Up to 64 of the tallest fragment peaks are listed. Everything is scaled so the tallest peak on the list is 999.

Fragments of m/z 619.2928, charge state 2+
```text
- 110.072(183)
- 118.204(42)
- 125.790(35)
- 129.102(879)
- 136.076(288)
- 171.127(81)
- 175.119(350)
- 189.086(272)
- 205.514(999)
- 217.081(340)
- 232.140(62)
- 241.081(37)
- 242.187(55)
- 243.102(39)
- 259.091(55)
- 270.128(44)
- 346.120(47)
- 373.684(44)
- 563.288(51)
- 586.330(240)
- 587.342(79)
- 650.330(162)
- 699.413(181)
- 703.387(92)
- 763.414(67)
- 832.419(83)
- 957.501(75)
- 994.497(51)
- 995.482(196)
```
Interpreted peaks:
175.119 y1
217.081 b2
189.086 a2
586.330 y6-CH4SO
699.413 y7-CH4SO
650.330 y6
957.501 y9-CH4SO
763.414 y7
232.140 y2
563.288 y5
346.120 b3
Top candidate: SEEELSAM[Oxidation]LGR (prob. 0.99)
Modified residues: oxidation on M8
Calculated mass: 1236.5656 Da
Precursor mass error: +4.4 ppm
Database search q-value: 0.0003
Neutral mass: 1236.571 Da
Order not shown by the fragments: S1-E2, A7-L9

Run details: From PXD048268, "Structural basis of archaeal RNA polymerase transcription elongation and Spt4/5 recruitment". The biological material was derived from Pyrococcus furiosus. The sample: material: His-tag affinity eluate from cell lysate; genotype: His-tagged rpoD (RNA polymerase subunit D); treatment: pulldown bait: His-tagged RNA polymerase; time: 12 hours growth; medium: half-strength SME with yeast extract, peptone, pyruvate; setting: 95 °C, anaerobic. Enzymatic digestion was performed using trypsin. Spectra from Q Exactive HF.